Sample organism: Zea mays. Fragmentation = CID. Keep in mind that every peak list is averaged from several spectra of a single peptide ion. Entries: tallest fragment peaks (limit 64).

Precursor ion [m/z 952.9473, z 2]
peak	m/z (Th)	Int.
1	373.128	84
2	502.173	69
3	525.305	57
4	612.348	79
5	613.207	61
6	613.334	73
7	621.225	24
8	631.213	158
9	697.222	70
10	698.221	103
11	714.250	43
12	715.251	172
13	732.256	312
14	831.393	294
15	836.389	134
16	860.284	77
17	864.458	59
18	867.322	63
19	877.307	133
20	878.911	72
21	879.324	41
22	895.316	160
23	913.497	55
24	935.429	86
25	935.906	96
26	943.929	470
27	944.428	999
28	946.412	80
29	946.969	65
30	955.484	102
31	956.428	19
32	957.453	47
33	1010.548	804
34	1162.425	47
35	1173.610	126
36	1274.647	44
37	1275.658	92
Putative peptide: QDEEETYPTSLSHQIK (prob. 99%)
Mods: none
Formula: C81H125N21O32
Theoretical neutral mass: 1903.8800 Da
Matched intensity: 73%
Bonds covered: 8 of 15
Residues whose order the peaks leave open: Q1-D2, T9-S12, H13-K16
What each peak is: 373.13 b3, 502.17 b4, 525.31 y4, 613.21 b5-H2O, 631.21 b5, 714.25 b6-H2O, 732.26 b6, 831.39 y14 2+, 867.32 a7, 877.31 b7-H2O, 895.32 b7, 913.50 y8, 943.93 parent-H2O 2+, 944.43 parent-NH3 2+, 1010.55 y9, 1162.43 b10-H2O, 1173.61 y10, 1274.65 y11